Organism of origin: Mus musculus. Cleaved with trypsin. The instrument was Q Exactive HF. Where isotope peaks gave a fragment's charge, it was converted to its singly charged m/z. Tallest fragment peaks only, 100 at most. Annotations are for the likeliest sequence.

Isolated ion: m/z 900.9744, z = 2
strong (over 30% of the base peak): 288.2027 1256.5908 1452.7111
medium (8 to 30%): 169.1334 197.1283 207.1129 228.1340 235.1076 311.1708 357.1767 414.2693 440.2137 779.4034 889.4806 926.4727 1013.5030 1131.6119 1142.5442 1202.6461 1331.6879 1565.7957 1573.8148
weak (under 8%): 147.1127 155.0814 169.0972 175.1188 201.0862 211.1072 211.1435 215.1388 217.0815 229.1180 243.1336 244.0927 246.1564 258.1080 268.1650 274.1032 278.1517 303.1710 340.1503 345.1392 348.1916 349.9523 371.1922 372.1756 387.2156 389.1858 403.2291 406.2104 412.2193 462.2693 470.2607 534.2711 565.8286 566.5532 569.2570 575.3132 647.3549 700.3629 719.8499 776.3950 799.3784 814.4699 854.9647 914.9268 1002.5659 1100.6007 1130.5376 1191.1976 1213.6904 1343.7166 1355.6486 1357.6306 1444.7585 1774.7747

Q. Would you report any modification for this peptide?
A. No, none.

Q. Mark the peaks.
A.
1202.6461 y10
1331.6879 y11
357.1767 b3
228.1340 b2
1573.8148 y13
1131.6119 y9
889.4806 y7
1002.5659 y8
647.3549 y5
776.3950 y6
1444.7585 y12
211.1072 b2-NH3
470.2607 b4
406.2104 y3
534.2711 y4
340.1503 b3-NH3
371.1922 internal QEL
389.1858 y3-NH3
278.1517 y2
147.1127 y1
799.3784 b7
372.1756 internal ELE

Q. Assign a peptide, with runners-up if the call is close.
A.
#1 VQELEAELLELQQMK (confidence 0.99)

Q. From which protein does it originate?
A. Cerebellar degeneration-related protein 2-like (Cdr2l, A2A6T1), residues 244 to 258.

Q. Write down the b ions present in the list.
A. b2, b3, b4 and b7.